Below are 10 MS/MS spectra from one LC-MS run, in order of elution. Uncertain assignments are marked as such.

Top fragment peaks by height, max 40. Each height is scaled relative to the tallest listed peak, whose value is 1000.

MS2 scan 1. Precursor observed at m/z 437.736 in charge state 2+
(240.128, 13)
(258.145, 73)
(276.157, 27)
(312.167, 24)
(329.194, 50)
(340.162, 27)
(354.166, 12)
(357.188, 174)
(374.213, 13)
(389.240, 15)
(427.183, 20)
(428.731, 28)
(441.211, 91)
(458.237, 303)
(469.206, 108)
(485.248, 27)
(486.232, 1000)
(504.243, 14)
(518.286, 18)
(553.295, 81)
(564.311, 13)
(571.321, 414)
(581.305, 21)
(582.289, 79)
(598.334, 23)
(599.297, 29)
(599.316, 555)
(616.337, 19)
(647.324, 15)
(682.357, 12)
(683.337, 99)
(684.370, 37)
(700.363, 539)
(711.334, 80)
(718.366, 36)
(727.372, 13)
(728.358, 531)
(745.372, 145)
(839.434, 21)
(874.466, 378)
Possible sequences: {"RAEEIEK": 0.45, "RAEELEK": 0.45}
Precursor neutral mass: 873.457 Da
Assigned peaks under the best match:
486.232  b4
599.316  b5
700.363  a6
728.358  b6
571.321  a5
874.466  precursor
458.237  a4
357.188  b3
469.206  b4-17
711.334  b6-17
582.289  b5-17
258.145  y2-18
329.194  a3
718.366  y6
428.731  precursor-18(2+)
340.162  b3-17
276.157  y2
581.305  b5-18
518.286  y4
389.240  y3
647.324  y5

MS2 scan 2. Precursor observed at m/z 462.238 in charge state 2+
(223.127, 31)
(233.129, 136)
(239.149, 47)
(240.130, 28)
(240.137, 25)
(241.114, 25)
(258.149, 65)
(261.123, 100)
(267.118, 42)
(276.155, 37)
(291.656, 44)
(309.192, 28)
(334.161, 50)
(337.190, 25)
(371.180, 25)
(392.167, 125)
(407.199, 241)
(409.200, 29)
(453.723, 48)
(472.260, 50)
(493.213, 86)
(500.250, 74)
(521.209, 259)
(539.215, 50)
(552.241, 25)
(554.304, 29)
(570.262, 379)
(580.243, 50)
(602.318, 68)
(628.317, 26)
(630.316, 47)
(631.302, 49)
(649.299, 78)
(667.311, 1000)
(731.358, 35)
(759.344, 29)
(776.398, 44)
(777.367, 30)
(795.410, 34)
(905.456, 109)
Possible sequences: {"QKPYMEK": 0.98}
Matched intensity: 78%
Precursor neutral mass: 922.461 Da
Assigned peaks:
667.311  y5
570.262  y4
521.209  internal PYME
407.199  y3
233.129  internal PY-28
392.167  internal PYM
261.123  internal PY
649.299  y5-18
500.250  b4-17
258.149  y2-18
334.161  y5(2+)
631.302  b5-17
453.723  precursor-17(2+)
239.149  b2-18
630.316  b5-18
276.155  y2
795.410  y6
777.367  b6
759.344  b6-18
240.137  b2-17
552.241  y4-18
337.190  b3-17

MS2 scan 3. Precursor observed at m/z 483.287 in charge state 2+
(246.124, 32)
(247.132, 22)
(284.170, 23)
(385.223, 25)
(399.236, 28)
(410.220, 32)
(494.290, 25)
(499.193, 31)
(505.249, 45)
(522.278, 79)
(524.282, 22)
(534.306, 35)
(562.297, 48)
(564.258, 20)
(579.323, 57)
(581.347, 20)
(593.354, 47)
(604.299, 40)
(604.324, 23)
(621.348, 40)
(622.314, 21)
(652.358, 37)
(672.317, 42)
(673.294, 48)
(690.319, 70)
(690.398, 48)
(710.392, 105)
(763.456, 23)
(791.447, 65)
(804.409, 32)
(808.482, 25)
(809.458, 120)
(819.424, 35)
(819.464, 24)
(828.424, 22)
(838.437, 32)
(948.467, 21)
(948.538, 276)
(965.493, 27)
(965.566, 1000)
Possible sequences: {"RVEHVLGR": 0.95}
Matched intensity: 58%
Precursor neutral mass: 964.559 Da
Assigned peaks:
965.566  precursor
809.458  y7
710.392  y6
522.278  b4
791.447  b7
593.354  a5
505.249  b4-17
621.348  b5
385.223  b3
763.456  a7
604.324  b5-17
581.347  y5

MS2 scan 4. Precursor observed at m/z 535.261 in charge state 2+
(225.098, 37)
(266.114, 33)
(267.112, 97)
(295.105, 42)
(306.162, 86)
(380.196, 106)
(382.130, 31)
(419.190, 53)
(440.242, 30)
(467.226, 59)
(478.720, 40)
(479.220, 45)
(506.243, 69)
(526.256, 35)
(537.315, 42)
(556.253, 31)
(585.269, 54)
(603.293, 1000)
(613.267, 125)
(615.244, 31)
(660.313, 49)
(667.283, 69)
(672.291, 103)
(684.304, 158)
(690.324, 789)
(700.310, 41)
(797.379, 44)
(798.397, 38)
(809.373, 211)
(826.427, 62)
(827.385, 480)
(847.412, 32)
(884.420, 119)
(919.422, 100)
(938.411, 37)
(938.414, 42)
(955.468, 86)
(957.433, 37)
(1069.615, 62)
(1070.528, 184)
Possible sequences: {"LEHSPAEMR": 0.98}
Matched intensity: 65%
Precursor neutral mass: 1068.507 Da
Assigned peaks:
603.293  y5
690.324  y6
827.385  y7
809.373  y7-18
380.196  b3
267.112  internal EH
306.162  y2
506.243  y4
467.226  b4
479.220  y8(2+) 13C
938.414  y8-18
478.720  y8(2+)
225.098  internal HS
526.256  precursor-18(2+)

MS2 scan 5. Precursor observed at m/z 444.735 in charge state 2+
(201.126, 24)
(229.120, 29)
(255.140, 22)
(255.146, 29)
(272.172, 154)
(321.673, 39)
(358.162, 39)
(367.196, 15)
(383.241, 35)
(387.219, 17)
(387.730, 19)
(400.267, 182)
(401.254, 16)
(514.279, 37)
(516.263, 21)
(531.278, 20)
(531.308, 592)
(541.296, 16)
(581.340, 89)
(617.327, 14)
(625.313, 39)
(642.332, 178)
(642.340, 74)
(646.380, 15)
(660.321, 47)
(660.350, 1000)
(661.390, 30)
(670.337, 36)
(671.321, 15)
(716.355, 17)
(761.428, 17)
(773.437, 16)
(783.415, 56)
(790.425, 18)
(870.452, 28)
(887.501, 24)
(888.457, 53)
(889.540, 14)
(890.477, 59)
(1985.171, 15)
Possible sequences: {"DLEMKPR": 0.95}
Matched intensity: 73%
Precursor neutral mass: 887.455 Da
Assigned peaks:
660.350  y5
531.308  y4
400.267  y3
272.172  y2
642.340  y5-18
888.457  precursor
321.673  y5-18(2+)
358.162  b3
514.279  y4-17
383.241  y3-17
255.146  y2-17
229.120  b2
201.126  a2
387.219  y6(2+)
773.437  y6

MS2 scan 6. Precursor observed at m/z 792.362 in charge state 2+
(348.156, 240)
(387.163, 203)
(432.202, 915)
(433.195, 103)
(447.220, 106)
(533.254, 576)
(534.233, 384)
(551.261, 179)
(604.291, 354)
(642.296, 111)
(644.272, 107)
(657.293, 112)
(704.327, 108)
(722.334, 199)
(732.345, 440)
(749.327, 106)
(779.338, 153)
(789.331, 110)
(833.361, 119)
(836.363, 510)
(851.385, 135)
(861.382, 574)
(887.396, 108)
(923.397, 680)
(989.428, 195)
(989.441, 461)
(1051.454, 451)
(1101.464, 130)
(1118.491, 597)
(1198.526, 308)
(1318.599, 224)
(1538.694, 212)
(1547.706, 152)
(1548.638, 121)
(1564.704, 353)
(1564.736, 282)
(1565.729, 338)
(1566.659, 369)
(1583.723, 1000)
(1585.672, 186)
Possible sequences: {"YTTVEEEQATPC[Carbamidomethyl]R": 0.90}
Matched intensity: 32%
Source protein: Cysteine and histidine-rich domain-containing protein 1 (EDS130_LOCUS20218, A0A813S9Q2)
Position in protein: 165-177
Precursor neutral mass: 1582.709 Da
Assigned peaks:
432.202  y3
533.254  y4
861.382  y7
1051.454  b9
732.345  y6
604.291  y5
348.156  b3-18
1101.464  y9-18
447.220  b4-18

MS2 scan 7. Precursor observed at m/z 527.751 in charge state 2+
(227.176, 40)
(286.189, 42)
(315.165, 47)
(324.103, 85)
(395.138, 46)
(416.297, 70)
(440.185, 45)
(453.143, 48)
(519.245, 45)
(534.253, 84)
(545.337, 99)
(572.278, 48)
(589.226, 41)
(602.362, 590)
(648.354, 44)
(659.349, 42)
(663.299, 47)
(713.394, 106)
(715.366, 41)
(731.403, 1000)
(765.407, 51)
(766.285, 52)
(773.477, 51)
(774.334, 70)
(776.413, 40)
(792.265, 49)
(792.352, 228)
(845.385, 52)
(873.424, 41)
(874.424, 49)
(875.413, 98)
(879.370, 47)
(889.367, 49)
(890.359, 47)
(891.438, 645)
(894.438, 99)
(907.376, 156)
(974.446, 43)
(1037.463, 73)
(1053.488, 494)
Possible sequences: {"YC[Carbamidomethyl]ADIERK": 0.60}
Precursor neutral mass: 1053.487 Da
Assigned peaks:
731.403  y6
891.438  y7
713.394  y6-18
545.337  y4
324.103  b2
874.424  y7-17
395.138  b3
519.245  precursor-17(2+)
286.189  y2-17
873.424  y7-18

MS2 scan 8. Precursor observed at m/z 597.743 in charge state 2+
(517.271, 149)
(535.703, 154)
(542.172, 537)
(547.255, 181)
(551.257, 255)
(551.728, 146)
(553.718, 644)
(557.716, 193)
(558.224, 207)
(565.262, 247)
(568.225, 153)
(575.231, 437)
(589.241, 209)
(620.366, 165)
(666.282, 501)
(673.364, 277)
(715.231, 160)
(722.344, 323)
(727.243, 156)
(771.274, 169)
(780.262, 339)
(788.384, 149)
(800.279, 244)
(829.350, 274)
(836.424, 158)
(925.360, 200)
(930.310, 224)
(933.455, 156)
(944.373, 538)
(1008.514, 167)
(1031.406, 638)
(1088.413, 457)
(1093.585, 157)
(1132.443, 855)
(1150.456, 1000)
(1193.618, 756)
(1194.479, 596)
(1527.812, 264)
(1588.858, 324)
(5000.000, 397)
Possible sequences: {"YSDYDFDNR": 0.95}
Matched intensity: 17%
Precursor neutral mass: 1193.471 Da
Assigned peaks:
1031.406  y8
944.373  y7
666.282  y5
829.350  y6
551.257  y4

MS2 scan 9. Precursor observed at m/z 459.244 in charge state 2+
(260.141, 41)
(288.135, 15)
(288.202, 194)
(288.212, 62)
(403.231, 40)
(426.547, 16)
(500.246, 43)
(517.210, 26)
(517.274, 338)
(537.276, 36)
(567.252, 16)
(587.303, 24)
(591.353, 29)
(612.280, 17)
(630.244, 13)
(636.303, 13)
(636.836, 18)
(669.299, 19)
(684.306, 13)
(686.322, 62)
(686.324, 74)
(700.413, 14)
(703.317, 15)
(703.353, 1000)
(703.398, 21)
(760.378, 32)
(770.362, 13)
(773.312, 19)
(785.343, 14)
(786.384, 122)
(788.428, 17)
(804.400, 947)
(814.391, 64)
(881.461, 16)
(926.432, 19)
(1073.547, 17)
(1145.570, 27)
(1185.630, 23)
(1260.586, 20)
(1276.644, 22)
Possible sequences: {"ITWNDIR": 0.95}
Matched intensity: 80%
Precursor neutral mass: 916.473 Da
Assigned peaks:
703.353  y5
804.400  y6
517.274  y4
288.202  y2
786.384  y6-18
686.324  y5-17
500.246  y4-17
260.141  internal TW-28
403.231  y3
612.280  b5-18
288.135  internal TW

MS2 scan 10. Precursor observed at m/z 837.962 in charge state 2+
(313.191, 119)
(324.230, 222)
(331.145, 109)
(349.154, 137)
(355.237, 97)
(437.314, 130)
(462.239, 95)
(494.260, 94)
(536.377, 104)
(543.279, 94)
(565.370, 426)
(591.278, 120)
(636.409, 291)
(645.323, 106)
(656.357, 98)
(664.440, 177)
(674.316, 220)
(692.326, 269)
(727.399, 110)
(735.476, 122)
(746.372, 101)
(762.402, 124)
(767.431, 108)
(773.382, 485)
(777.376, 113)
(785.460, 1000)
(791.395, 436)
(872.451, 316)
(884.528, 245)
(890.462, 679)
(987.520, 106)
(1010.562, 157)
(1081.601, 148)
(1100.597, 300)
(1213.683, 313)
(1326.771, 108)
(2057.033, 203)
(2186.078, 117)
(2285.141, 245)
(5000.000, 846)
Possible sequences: {"DFEKLGTVPLADNKK": 0.30}
Precursor neutral mass: 1673.909 Da
Assigned peaks:
785.460  y7
890.462  b8
773.382  b7-18
791.395  b7
872.451  b8-18
1100.597  b10
884.528  y8
767.431  y7-18
987.520  b9
494.260  b9(2+)

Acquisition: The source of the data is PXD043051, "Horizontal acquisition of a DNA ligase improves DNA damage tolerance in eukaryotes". Taxon: Adineta vaga. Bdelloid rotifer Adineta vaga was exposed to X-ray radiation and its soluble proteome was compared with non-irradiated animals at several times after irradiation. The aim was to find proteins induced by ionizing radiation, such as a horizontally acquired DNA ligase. Sample details: material: whole animal soluble protein extract. Digestion protease: trypsin. Mass spectrometer used: timsTOF Pro.